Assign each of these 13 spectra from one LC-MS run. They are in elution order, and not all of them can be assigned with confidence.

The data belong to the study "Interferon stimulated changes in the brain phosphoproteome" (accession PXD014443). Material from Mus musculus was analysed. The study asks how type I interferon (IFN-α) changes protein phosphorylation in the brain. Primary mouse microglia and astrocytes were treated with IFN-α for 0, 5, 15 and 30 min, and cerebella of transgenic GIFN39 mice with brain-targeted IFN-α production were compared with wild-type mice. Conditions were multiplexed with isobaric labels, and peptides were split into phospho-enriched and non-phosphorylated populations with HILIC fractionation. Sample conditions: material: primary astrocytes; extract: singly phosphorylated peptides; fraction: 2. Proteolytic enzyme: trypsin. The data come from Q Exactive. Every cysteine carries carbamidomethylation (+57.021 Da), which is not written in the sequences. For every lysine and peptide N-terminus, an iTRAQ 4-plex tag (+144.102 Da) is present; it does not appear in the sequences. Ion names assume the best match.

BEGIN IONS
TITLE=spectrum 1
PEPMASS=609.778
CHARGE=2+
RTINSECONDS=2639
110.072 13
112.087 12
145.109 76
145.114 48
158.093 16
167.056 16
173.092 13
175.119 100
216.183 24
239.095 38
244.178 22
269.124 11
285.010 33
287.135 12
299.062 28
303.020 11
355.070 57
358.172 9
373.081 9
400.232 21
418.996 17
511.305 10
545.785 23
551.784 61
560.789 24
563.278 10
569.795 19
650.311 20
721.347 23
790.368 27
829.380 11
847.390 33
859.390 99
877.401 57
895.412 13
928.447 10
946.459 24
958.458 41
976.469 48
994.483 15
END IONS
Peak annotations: imm R-17 at 112.087; intact tag at 145.109; y1-17 at 158.093; y1 at 175.119; a1 at 216.183; b1 at 244.178; y2-17 at 287.135; y3-17 at 358.172; b3-98 at 400.232; precursor-98^2 at 560.789; y5 at 563.278; y6 at 650.311; y7 at 721.347; y8-98 at 790.368; y9-98 at 877.401; b9-98 at 946.459
Rank 1: VSS(ph)ASSTAER (95%)
Chemical formula: C42[13C]3H80N14[15N]O22P
Species: Mus musculus
Measured neutral mass: 1217.541 Da

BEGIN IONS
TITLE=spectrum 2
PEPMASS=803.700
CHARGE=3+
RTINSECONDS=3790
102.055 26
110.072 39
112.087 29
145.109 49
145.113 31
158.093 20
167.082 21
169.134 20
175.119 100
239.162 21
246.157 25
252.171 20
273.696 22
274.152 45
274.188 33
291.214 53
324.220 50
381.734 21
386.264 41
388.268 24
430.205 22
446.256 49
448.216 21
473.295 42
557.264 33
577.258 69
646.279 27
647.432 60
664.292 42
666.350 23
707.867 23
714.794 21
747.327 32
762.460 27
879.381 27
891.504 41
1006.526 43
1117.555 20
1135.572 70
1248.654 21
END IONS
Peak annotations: imm E at 102.055; imm R-17 at 112.087; intact tag at 145.109; y1-17 at 158.093; y1 at 175.119; a1 at 246.157; y3^2 at 273.696; b1 at 274.152; y2 at 274.188; y4^2 at 324.220; y5^2 at 381.734; b3-18 at 430.205; y6^2 at 446.256; b3 at 448.216; b4 at 577.258; b5-18 at 646.279; y4 at 647.432; b5 at 664.292; y10-98^2 at 666.350; b6-18 at 747.327; y5 at 762.460; b7 at 879.381; y6 at 891.504; y7 at 1006.526; y8-18 at 1117.555; y8 at 1135.572; y9 at 1248.654
Rank 1: ESSESTNTT(ph)IEDEDTKVR (90%); else ESSESTNT(ph)TIEDEDTKVR (10%)
These differ only in where the modification sits.
Chemical formula: C88[13C]6H158N25[15N]2O44P
Species: Mus musculus
Measured neutral mass: 2408.078 Da

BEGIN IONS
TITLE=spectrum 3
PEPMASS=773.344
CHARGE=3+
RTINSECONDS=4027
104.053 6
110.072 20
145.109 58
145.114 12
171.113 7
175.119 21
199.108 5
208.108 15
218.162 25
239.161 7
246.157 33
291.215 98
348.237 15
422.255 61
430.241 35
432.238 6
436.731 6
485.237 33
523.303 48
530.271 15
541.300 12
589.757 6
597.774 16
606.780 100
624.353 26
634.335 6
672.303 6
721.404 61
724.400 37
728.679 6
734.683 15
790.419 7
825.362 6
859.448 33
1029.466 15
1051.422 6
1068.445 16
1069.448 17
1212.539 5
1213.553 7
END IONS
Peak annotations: imm M at 104.053; imm H at 110.072; intact tag at 145.109; internal-PT-28 at 171.113; internal-PT at 199.108; a1 at 218.162; b1 at 246.157; y1 at 291.215; y2 at 422.255; b2 at 432.238; b6^2 at 485.237; y3 at 523.303; a3 at 541.300; b8-18^2 at 597.774; b8^2 at 606.780; y4 at 624.353; b9^2 at 672.303; y5 at 721.404; y6-98 at 790.419
Rank 1: TWHERDQDMSS(ph)PTTMK (90%); else TWHERDQDMS(ph)SPTTMK (10%)
These differ only in where the modification sits.
Chemical formula: C88[13C]6H149N26[15N]2O34PS2
Measured neutral mass: 2317.010 Da

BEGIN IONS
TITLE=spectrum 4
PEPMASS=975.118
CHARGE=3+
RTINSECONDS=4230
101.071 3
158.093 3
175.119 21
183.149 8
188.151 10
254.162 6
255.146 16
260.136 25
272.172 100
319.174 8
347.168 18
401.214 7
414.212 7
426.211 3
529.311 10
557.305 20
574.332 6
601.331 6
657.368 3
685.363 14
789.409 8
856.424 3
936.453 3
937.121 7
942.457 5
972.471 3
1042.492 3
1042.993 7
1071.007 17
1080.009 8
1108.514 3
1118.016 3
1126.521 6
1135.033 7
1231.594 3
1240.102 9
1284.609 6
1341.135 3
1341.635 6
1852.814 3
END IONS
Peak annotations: imm Q at 101.071; y1-17 at 158.093; y1 at 175.119; y2-18 at 254.162; y2-17 at 255.146; b1 at 260.136; y2 at 272.172; a2 at 319.174; b2 at 347.168; y3 at 401.214; b3-18 at 426.211; a4 at 529.311; b4 at 557.305; y5 at 601.331; a5 at 657.368; b5 at 685.363; y7 at 789.409; b8 at 856.424; precursor-98^3 at 942.457; y9-98 at 972.471; y20-98^2 at 1042.492; y20-98^2 M+1 at 1042.993; y21-98^2 at 1071.007; y22-98^2 at 1135.033; y24-98^2 at 1240.102
Rank 1: DSPLQGGGQQNSQAGQRNS(ph)TSSIEPR (70%); else DSPLQGGGQQNS(ph)QAGQRNSTSSIEPR (10%)
These differ only in where the modification sits.
Measured neutral mass: 2922.332 Da

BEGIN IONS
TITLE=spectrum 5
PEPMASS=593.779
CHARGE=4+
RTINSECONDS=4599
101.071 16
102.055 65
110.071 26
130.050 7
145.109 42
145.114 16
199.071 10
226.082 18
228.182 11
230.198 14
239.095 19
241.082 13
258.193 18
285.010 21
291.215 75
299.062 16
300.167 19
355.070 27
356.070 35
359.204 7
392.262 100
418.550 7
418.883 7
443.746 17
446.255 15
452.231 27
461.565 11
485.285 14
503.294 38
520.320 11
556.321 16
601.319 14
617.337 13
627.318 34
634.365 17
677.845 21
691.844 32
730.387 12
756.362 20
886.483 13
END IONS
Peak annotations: imm Q at 101.071; imm E at 102.055; imm H at 110.071; intact tag at 145.109; a1 at 230.198; b1 at 258.193; y1 at 291.215; y2 at 392.262; b6^2 at 443.746; b3 at 446.255; y3-17 at 503.294; y3 at 520.320; y4-17 at 617.337; b11-98^2 at 627.318; y4 at 634.365; b12-98^2 at 691.844; b5 at 730.387; b13-98^2 at 756.362; b6 at 886.483
Rank 1: IMGFHRPGSGS(ph)EEENQTK (55%); else IMGFHRPGS(ph)GSEEENQTK (45%)
These differ only in where the modification sits.
Species: Mus musculus
Measured neutral mass: 2371.087 Da

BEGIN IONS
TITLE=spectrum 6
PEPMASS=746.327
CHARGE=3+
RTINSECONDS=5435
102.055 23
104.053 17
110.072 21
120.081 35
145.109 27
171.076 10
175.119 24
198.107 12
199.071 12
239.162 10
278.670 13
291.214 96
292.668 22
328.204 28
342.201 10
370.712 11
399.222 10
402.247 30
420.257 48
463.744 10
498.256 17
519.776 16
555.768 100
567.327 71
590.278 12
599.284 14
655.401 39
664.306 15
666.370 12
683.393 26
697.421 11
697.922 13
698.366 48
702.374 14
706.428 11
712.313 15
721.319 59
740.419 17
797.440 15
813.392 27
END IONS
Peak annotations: imm E at 102.055; imm M at 104.053; imm F at 120.081; intact tag at 145.109; y1 at 291.214; b4^2 at 292.668; b5^2 at 342.201; b6^2 at 370.712; b7^2 at 399.222; y2-18 at 402.247; y2 at 420.257; b8^2 at 463.744; b9-98^2 at 498.256; b10-98^2 at 555.768; y3 at 567.327; b11-98^2 at 599.284; a5 at 655.401; b5-17 at 666.370; b5 at 683.393; y4 at 698.366; b13-98^2 at 721.319; b6 at 740.419; b7 at 797.440; y5 at 813.392
Rank 1: REGPVGGES(ph)DSEDMFEK (98%)
Chemical formula: C84[13C]6H142N23[15N]2O37PS
Species: Mus musculus
Measured neutral mass: 2235.959 Da

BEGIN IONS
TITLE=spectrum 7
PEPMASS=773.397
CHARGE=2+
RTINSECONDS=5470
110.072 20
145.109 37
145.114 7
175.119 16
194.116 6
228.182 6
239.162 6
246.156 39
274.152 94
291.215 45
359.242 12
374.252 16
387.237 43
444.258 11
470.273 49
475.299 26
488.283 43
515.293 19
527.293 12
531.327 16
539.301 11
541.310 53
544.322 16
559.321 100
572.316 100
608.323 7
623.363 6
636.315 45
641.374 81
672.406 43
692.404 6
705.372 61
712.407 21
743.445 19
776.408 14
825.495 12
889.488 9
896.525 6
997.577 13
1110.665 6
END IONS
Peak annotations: intact tag at 145.109; a1 at 246.156; b1 at 274.152; y1 at 291.215; a2 at 359.242; y2-64 at 374.252; b2 at 387.237; b3-18 at 470.273; y3-64 at 475.299; b3 at 488.283; a4 at 531.327; y3 at 539.301; b4-18 at 541.310; b4 at 559.321; y4-98 at 608.323; b5 at 672.406; y5-98 at 705.372; b6 at 743.445; y6-98 at 776.408; y7-98 at 889.488
Rank 1: EITALAPS(ph)TM(ox)K (95%)
Chemical formula: C58[13C]6H113N14[15N]2O23PS
Measured neutral mass: 1544.779 Da

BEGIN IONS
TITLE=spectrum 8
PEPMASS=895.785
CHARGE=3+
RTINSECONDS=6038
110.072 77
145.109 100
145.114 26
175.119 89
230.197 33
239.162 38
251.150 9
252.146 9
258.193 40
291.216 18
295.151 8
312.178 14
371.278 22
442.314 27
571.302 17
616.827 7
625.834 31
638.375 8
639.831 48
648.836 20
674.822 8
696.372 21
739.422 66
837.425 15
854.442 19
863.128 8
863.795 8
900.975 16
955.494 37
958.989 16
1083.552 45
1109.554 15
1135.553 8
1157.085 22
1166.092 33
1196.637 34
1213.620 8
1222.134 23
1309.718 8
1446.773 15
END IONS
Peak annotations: imm H at 110.072; intact tag at 145.109; y1 at 175.119; a1 at 230.197; internal-HL at 251.150; b1 at 258.193; y2-17 at 295.151; y2 at 312.178; b2 at 371.278; b3 at 442.314; b9-98^2 at 571.302; y5 at 638.375; b10-98^2 at 639.831; b11-98^2 at 696.372; y6 at 739.422; y7-17 at 837.425; y7 at 854.442; precursor-98^3 at 863.128; y15-98^2 at 900.975; y8 at 955.494; y9 at 1083.552; y10 at 1196.637; y11 at 1309.718; y12 at 1446.773
Rank 1: ILATEDRS(ph)EHLIQTDTVNLHR (85%); else ILAT(ph)EDRSEHLIQTDTVNLHR (15%)
These differ only in where the modification sits.
Chemical formula: C108[13C]3H186N34[15N]O40P
Species: Mus musculus
Measured neutral mass: 2684.333 Da

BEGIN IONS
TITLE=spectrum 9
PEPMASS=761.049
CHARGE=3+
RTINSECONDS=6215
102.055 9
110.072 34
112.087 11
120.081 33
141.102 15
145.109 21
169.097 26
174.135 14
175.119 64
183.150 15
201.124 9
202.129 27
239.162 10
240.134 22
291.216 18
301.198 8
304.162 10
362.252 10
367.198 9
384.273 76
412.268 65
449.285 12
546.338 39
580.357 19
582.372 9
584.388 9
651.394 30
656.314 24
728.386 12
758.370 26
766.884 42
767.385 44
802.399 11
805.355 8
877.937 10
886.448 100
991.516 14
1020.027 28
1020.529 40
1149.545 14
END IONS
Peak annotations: imm E at 102.055; imm R-17 at 112.087; internal-PA-28 at 141.102; intact tag at 145.109; internal-PA at 169.097; a1 at 174.135; y1 at 175.119; b1 at 202.129; internal-PAA at 240.134; y2 at 304.162; internal-APPT at 367.198; a3 at 384.273; b3 at 412.268; b5 at 580.357; b6 at 651.394; y5-98 at 656.314; precursor-98^3 at 728.386; y13-98^2 at 766.884; y13-98^2 M+1 at 767.385; y14-98^2 at 802.399; y16-98^2 at 886.448; y18-98^2 at 991.516
Rank 1: GPLPAAPPTAPERQPS(ph)WER (85%)
Chemical formula: C96[13C]3H154N28[15N]O31P
Species: Mus musculus
Measured neutral mass: 2280.125 Da

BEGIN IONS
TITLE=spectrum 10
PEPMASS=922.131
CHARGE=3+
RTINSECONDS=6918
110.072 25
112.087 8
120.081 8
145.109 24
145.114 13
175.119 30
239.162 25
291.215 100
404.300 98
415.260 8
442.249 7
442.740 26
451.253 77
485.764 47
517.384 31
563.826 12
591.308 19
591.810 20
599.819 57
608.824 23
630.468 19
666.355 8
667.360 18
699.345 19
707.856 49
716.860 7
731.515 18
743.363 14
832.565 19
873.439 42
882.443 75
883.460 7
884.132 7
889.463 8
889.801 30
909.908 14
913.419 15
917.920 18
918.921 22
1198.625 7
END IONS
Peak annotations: imm R-17 at 112.087; intact tag at 145.109; y1 at 291.215; y2 at 404.300; b6-18^2 at 442.249; b6-17^2 at 442.740; b6^2 at 451.253; b7-98^2 at 485.764; y3 at 517.384; b9-98^2 at 599.819; y4 at 630.468; b11-98^2 at 707.856; y5 at 731.515; y6 at 832.565; y15-98^2 at 883.460; precursor-98^3 at 889.463; b15-98^2 at 917.920; b9-98 at 1198.625
Rank 1: LRERSDS(ph)LDTDSSMDTTLILK (85%); else LRERS(ph)DSLDTDSSMDTTLILK (5%)
These differ only in where the modification sits.
Chemical formula: C106[13C]6H195N30[15N]2O44PS
Species: Mus musculus
Measured neutral mass: 2763.371 Da

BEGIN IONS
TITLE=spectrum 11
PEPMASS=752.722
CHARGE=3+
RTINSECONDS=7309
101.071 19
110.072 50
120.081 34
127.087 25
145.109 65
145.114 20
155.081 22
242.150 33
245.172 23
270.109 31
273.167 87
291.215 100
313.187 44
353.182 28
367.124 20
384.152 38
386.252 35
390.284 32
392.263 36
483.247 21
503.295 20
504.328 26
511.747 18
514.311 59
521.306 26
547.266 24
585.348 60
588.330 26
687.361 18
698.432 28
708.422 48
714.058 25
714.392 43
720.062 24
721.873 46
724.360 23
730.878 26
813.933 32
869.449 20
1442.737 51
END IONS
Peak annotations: imm Q at 101.071; intact tag at 145.109; internal-LQ at 242.150; a1 at 245.172; b1 at 273.167; y1 at 291.215; internal-LQA at 313.187; b2 at 386.252; y2 at 392.263; y3-18 at 503.295; b3 at 514.311; y3 at 521.306; b4 at 585.348; y9^2 at 588.330; y11-98^2 at 687.361; b5 at 698.432; precursor-98^3 at 720.062; y12-98^2 at 730.878
Rank 1: QLQALSS(ph)ELAQARDETK (90%); else QLQALS(ph)SELAQARDETK (10%)
These differ only in where the modification sits.
Chemical formula: C86[13C]6H159N26[15N]2O35P
Species: Mus musculus
Measured neutral mass: 2255.144 Da

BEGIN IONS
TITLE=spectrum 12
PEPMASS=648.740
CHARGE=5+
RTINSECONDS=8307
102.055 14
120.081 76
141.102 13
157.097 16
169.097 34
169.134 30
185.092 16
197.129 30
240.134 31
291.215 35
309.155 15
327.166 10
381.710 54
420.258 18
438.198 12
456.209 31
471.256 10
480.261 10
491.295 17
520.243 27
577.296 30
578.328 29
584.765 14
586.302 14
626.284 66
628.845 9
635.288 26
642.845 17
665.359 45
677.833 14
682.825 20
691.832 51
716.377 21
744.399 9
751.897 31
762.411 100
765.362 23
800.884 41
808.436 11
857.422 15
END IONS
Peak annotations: imm E at 102.055; imm F at 120.081; internal-PA-28 at 141.102; internal-PS-28 at 157.097; internal-PA at 169.097; internal-PV-28 at 169.134; internal-PS at 185.092; internal-PV at 197.129; internal-PAA at 240.134; y1 at 291.215; internal-PAAS at 327.166; y6^2 at 381.710; y2 at 420.258; internal-PAASE at 456.209; b8-98^2 at 471.256; y3 at 491.295; b8^2 at 520.243; y4 at 578.328; b9^2 at 584.765; b10-98^2 at 586.302; b10-18^2 at 626.284; b10^2 at 635.288; b11-98^2 at 642.845; y5 at 665.359; b11-18^2 at 682.825; b11^2 at 691.832; b12-98^2 at 716.377; y6-18 at 744.399; b13-98^2 at 751.897; y6 at 762.411; b12^2 at 765.362; b13^2 at 800.884; b14-98^2 at 808.436; b14^2 at 857.422
Rank 1: RRGSGS(ph)VDETLFALPAASEPVIPSSAEK (60%); else RRGS(ph)GSVDETLFALPAASEPVIPSSAEK (30%)
These differ only in where the modification sits.
Species: Mus musculus
Measured neutral mass: 3238.664 Da

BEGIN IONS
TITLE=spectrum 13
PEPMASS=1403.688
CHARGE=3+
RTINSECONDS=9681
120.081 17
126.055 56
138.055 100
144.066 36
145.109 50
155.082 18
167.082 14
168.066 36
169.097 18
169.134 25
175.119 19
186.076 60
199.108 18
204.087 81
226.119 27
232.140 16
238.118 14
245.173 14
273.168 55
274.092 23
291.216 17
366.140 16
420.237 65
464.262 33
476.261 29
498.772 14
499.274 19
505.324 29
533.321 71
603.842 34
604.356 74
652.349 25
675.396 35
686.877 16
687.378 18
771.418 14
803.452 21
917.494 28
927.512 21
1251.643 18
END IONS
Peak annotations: imm F at 120.081; intact tag at 145.109; internal-GP at 155.082; internal-PA at 169.097; y1 at 175.119; internal-PT at 199.108; internal-GPA at 226.119; y2 at 232.140; a1 at 245.173; b1 at 273.168; b2 at 420.237; y8^2 at 464.262; y4 at 476.261; y9-98^2 at 498.772; a3 at 505.324; b3 at 533.321; y11-98^2 at 603.842; b4 at 604.356; b5 at 675.396; b6 at 803.452; b7 at 917.494; y8 at 927.512
Rank 1: QFIAAQNLGPASGLPTPTSSPSSSSLPS(ph)PLS(ph)PTPRPFGR (25%); else QFIAAQNLGPASGLPTPTSS(ph)PSSSSLPSPLS(ph)PTPRPFGR (15%); else QFIAAQNLGPASGLPT(ph)PTSSPSSSSLPSPLS(ph)PTPRPFGR (10%); else QFIAAQNLGPAS(ph)GLPTPTSSPSSSSLPSPLS(ph)PTPRPFGR (10%)
These differ only in where the modification sits.
Measured neutral mass: 4208.042 Da